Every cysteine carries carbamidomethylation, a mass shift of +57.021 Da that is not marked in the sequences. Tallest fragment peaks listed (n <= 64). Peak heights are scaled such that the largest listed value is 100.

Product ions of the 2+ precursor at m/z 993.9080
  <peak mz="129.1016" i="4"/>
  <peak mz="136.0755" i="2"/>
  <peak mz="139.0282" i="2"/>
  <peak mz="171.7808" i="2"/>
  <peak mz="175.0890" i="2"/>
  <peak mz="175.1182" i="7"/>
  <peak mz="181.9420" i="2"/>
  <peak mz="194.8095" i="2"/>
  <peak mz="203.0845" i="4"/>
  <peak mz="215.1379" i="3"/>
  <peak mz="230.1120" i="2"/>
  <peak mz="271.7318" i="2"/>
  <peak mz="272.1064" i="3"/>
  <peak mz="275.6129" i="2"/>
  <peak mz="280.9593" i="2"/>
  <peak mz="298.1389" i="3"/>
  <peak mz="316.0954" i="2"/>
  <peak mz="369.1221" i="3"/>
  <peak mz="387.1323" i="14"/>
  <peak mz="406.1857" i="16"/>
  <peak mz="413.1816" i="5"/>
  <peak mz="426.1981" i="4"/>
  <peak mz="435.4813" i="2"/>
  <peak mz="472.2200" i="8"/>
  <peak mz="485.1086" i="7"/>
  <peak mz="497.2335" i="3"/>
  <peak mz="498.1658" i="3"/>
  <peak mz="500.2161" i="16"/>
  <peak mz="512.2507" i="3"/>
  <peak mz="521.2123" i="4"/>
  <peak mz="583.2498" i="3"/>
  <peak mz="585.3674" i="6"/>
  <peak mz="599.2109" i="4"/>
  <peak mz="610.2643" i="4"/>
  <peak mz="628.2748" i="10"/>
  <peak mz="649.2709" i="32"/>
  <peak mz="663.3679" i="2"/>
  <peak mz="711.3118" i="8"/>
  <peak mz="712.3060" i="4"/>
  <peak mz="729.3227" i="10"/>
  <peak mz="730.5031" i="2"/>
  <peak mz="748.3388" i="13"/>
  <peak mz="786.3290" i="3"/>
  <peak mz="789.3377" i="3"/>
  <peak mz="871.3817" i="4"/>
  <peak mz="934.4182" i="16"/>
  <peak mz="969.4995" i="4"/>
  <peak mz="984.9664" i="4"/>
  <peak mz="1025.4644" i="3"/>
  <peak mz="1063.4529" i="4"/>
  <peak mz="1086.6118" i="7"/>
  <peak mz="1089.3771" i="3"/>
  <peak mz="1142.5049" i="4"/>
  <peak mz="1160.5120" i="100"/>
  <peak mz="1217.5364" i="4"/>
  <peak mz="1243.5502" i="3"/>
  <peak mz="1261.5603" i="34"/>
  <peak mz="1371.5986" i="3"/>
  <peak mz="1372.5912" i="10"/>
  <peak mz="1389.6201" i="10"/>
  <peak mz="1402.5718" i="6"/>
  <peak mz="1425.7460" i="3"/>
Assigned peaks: 175.1182: y1, 406.1857: y3, 521.2123: y4, 649.2709: y6, 748.3388: y7, 934.4182: y8, 1063.4529: y9, 1160.5120: y10, 1261.5603: y11, 1389.6201: y12, 203.0845: b2, 485.1086: b4, 1142.5049: y10-H2O, 1243.5502: y11-H2O, 1371.5986: y12-H2O, 1372.5912: y12-NH3, 272.1064: b3-H3PO4, 387.1323: b4-H3PO4, 500.2161: b5-H3PO4, 628.2748: b6-H3PO4, 729.3227: b7-H3PO4, 175.0890: a2, 230.1120: int QT, 413.1816: int PEW, 472.2200: int EWVG, 512.2507: int PEWV
Proposed sequence: AMS(ph)DLQTPEWVGADCAR (0.99)
Modifications: phosphorylation on S3 | Chemical formula: C79H124N23O31PS2 | Calculated monoisotopic mass: 1985.8013 Da | Share of listed intensity explained: 74% | Bond coverage: 12 of 16

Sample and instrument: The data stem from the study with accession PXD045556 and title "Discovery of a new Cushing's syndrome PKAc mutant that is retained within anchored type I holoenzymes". The study's record names Escherichia coli and Homo sapiens. This study characterises a Cushing's syndrome driver mutation in the PKA catalytic subunit (PKAc W196G). These runs measure autophosphorylation of wild-type and W196G PKAc proteins purified from E. coli, comparing tryptic digests of the two forms by quantitative mass spectrometry. Sample conditions: material: purified recombinant PKA catalytic subunit; genotype: PKAc W196G; method: nano-LC C18, Orbitrap Fusion, HCD DDA.